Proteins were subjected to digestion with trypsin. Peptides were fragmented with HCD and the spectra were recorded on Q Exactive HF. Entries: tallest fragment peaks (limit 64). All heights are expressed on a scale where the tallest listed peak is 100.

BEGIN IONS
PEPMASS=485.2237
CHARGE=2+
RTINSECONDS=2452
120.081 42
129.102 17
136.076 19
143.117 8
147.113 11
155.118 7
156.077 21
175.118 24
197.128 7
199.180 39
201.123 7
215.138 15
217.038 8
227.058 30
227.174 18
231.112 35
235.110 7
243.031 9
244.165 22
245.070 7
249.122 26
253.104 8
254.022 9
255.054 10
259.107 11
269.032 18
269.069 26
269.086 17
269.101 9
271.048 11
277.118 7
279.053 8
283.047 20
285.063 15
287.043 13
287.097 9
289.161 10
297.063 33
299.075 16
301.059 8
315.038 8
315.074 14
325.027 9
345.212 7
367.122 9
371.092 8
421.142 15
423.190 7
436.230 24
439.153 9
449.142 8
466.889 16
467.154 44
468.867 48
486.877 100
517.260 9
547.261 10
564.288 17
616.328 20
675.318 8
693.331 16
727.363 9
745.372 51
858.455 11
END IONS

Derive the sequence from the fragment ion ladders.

Precursor (2+) at m/z 485.2237: neutral mass 968.433 Da.

Stepping through the y ions from the C-terminus, beginning from water plus a proton (19.018):
y1 175.118: +156.100 = R
y2 289.161: +114.043 = N
y3 436.230: +147.069 = F
y4 564.288: +128.058 = Q
y5 693.331: +129.043 = E
From the final y ion to the whole peptide (MH+): 276.11 = possibly E + F (order not shown)

That gives [gap 276.11]EQFNR; these steps do not settle the rest.

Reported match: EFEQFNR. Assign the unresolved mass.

The gap of 276.11 is EF, calculated 276.111.
Total: 968.435 Da calculated, 968.433 Da from the precursor.

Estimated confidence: 99%
Peak identities: 175.118 -> y(1), 289.161 -> y(2), 436.230 -> y(3), 564.288 -> y(4), 693.331 -> y(5), 277.118 -> b(2), 547.261 -> y(4)-NH3, 675.318 -> y(5)-H2O, 259.107 -> b(2)-H2O, 249.122 -> a(2), 120.081 -> Imm-F